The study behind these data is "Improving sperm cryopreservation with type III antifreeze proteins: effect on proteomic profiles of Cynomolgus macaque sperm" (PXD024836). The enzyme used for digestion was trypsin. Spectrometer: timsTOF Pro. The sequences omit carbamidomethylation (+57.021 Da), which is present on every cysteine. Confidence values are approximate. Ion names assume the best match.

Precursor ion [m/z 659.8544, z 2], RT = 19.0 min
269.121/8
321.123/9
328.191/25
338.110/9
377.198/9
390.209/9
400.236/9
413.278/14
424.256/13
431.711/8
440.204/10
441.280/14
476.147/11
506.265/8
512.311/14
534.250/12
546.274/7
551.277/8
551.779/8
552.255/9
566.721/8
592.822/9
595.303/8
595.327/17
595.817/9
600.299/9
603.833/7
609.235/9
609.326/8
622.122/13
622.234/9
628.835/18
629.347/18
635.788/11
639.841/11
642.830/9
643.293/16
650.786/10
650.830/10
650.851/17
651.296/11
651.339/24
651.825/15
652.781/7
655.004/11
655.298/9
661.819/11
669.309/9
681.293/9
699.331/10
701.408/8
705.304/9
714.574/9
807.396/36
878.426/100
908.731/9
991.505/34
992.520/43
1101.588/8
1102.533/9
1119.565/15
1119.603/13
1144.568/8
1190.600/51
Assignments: 546.27 y4 | 807.40 y6 +FN | 878.43 y7 +A | 991.51 y8 +I | 1119.57 y9 +Q | 1190.60 y10 +A | 595.82 y10^2+ | 328.19 b3 +KAQ | 441.28 b4 +I | 512.31 b5 +A | 1144.57 b10 | 643.29 y5-NH3 | 1102.53 y9-NH3 | 551.28 y9-H2O^2+ | 551.78 y9-NH3^2+ | 424.26 b4-NH3 | 650.85 parent-H2O^2+ | 651.34 parent-NH3^2+
Hits:
1. KAQIAFNEELR (0.99)
Monoisotopic mass: 1317.7041 Da | Intensity explained: 45% | Cleavages seen: 7 of 10 | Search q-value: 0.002 | Residues the ladder does not order: F6-N7, E8-L10